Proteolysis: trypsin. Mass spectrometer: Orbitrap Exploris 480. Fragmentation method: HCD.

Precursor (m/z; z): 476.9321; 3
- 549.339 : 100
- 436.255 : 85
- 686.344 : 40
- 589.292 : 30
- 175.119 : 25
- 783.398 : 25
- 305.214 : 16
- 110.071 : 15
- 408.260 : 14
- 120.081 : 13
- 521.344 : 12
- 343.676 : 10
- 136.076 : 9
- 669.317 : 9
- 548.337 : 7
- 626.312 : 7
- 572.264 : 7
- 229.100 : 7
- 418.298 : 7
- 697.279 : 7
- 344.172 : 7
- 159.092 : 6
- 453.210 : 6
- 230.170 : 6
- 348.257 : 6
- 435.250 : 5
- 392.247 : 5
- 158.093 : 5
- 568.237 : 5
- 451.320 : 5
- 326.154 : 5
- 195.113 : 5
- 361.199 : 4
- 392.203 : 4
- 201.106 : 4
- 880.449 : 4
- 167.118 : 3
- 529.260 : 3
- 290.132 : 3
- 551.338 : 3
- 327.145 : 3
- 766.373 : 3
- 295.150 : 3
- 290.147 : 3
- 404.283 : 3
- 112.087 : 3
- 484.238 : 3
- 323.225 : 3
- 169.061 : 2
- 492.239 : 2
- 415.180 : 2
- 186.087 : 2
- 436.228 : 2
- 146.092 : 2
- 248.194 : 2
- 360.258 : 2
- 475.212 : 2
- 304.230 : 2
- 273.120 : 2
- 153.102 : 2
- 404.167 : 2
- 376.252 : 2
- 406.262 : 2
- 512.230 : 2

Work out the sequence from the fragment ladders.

Precursor record: m/z 476.9321 | charge 3+ | neutral mass 1427.774 Da.

Series: y; read from: C-terminus; start: water plus a proton (19.018):
y1 175.119: +156.101 = R
y2 361.199: +186.080 = W
y3 492.239: +131.040 = M
y4 589.292: +97.053 = P
y5 686.344: +97.052 = P
y6 783.398: +97.054 = P
y7 880.449: +97.051 = P
From the last y ion up to MH+: 548.33 = perhaps F + P, or L/I + M, after taking off the terminal +304.21 (order unknown)

b ions, from the N-terminus, starting at a proton (1.007):
b1 436.255: +435.248 = M with the terminal +304.21
b2 549.339: +113.084 = L/I

The peptide in the match is [TMTpro]-MLPPPPMWR, at 1427.774 Da by calculation. The steps do not tell L from I, so the letters chosen there are not shown by the ladders.

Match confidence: 99%
Annotation:
175.119: y1
361.199: y2
492.239: y3
589.292: y4
295.150: y4++
686.344: y5
343.676: y5++
783.398: y6
392.203: y6++
880.449: y7
436.255: b1
549.339: b2
158.093: y1-NH3
344.172: y2-NH3
475.212: y3-NH3
572.264: y4-NH3
669.317: y5-NH3
766.373: y6-NH3
408.260: a1
521.344: a2
167.118: internal PP-CO
195.113: internal PP
201.106: internal PM-CO
229.100: internal PM
326.154: internal PPM
415.180: internal PMW
512.230: internal PPMW
112.087: imm R-NH3
159.092: imm W
305.214: cleaved tag